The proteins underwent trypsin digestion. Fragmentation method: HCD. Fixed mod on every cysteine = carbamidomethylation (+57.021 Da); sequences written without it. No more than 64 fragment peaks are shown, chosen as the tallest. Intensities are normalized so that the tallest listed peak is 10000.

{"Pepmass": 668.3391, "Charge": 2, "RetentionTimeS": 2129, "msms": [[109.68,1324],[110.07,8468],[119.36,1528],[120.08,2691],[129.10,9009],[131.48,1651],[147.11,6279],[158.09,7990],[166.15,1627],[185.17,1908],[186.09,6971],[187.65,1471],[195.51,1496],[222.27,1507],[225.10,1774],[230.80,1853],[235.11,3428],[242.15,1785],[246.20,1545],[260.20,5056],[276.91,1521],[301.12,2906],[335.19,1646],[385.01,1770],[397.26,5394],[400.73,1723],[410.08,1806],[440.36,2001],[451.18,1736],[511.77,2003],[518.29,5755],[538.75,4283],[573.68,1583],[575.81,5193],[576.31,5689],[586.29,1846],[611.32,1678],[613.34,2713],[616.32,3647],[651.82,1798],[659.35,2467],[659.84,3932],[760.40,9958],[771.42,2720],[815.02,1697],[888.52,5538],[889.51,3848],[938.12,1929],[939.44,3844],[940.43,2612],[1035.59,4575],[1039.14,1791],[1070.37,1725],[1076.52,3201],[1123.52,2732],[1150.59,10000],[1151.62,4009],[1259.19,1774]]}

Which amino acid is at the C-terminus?
It is lysine (K).

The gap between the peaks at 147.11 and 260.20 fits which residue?
Between the peaks lies a gap of 113.09, matching leucine or isoleucine (L/I), for which the residue mass is 113.08.

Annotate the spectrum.
147.11	y1
260.20	y2
397.26	y3
613.34	y5
760.40	y6
888.52	y7
518.29	y8^2
1150.59	y9
575.81	y9^2
611.32	y10^2
186.09	b2
301.12	b3
939.44	b8
538.75	b9^2
129.10	y1-H2O
586.29	b10-H2O^2
158.09	a2
659.84	parent-NH3^2
110.07	immonium H
120.08	immonium F
576.31	y9^2 iso1

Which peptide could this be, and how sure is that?
- NAN(+0.98)FKFTDHLK (99%)